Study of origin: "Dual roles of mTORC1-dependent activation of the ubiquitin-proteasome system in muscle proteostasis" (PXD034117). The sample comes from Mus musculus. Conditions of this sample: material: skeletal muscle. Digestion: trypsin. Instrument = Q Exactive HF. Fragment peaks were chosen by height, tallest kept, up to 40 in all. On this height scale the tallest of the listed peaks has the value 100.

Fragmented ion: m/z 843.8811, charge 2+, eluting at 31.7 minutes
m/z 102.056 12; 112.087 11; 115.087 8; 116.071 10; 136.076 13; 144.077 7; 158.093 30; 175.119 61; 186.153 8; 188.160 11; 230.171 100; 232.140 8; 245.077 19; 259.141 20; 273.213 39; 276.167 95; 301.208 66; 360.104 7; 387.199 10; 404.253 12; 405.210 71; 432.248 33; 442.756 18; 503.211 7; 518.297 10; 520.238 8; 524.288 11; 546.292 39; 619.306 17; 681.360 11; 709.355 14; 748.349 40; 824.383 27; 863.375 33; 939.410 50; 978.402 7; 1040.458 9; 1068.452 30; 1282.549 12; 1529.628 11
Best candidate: (tmt)-AMNYDDEVDETR
Reliability: near certain
Competing matches: none
Mods: a TMT 6/10/11-plex tag on the N-terminus
Formula: C66[13C]4H108N17[15N]O28S
Calculated monoisotopic mass: 1685.7406 Da
Cleavages seen: 11 of 11
Protein: Titin (Ttn, A2ASS6)
Location: 33010-33021
Protein's organism: Mus musculus
Measured neutral mass: 1685.748 Da
Stretches of unproven order: none
Peak labels: Imm-E at 102.06 | Imm-R-NH3 at 112.09 | Imm-Y at 136.08 | y(1)-NH3 at 158.09 | y(1) at 175.12 | tag ion at 230.17 | int DE at 245.08 | y(2)-NH3 at 259.14 | a(1) at 273.21 | y(2) at 276.17 | b(1) at 301.21 | int DDE at 360.10 | y(3)-H2O at 387.20 | a(2) at 404.25 | y(3) at 405.21 | b(2) at 432.25 | y(4)-NH3 at 503.21 | a(3) at 518.30 | y(4) at 520.24 | b(3) at 546.29 | y(5) at 619.31 | a(4) at 681.36 | b(4) at 709.36 | y(6) at 748.35 | b(5) at 824.38 | y(7) at 863.38 | b(6) at 939.41 | y(8) at 978.40 | a(7) at 1040.46 | b(7) at 1068.45 | b(9) at 1282.55